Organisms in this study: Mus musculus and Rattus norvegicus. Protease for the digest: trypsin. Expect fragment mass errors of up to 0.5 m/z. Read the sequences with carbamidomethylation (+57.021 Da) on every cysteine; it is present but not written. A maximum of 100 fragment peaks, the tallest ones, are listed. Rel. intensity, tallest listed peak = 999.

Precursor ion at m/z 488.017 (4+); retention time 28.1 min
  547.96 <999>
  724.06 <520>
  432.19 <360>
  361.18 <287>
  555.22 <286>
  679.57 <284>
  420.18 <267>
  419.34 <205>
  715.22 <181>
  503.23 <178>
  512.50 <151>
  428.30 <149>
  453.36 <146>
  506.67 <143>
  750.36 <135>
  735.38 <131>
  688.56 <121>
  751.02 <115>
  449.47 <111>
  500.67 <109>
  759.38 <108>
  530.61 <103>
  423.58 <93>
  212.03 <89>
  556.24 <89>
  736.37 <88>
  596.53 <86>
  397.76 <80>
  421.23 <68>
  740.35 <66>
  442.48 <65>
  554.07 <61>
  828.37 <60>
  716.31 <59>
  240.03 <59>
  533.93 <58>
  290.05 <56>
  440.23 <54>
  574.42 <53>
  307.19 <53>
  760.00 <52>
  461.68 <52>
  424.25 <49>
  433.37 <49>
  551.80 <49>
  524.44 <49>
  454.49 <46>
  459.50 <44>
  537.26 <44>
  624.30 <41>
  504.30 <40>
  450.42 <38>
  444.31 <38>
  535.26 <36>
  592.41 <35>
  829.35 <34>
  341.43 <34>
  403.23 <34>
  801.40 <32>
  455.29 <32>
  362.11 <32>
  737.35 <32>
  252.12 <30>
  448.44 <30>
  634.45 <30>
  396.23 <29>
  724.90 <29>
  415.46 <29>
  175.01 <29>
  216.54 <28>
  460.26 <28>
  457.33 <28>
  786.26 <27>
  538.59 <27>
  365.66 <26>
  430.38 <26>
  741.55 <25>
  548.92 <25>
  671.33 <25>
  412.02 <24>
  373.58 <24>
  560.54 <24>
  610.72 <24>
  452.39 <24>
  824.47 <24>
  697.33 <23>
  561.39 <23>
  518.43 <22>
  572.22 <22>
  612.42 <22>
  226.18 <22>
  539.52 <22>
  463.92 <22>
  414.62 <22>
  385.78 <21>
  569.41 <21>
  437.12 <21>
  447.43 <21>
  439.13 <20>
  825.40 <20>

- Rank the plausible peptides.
  RPPPPRPPQAPPSAAAADR
Confidence: 99%

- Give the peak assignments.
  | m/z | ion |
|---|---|
| 175.01 | y1 |
| 290.05 | y2 |
| 361.18 | y3 |
| 362.11 | y3 isotope |
| 419.34 | y9-H2O++ |
| 428.30 | y9++ |
| 432.19 | y4 |
| 433.37 | y4 isotope |
| 503.23 | y5 |
| 504.30 | y5 isotope |
| 512.50 | b9++ |
| 530.61 | b16+++ |
| 547.96 | b10++ |
| 596.53 | b11++ |
| 679.57 | b13-H2O++ |
| 688.56 | b13++ |
| 724.06 | b14++ |
| 750.36 | b15-H2O++ |
| 759.38 | b15++ |

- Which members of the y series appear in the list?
  y1, y2, y3, y4, y5 and y9.

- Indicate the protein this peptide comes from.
  Neuroligin 4-like (Nlgn4l, B0F2B4, Mus musculus), residues 795 to 813 (other genes whose proteins hold it: 1).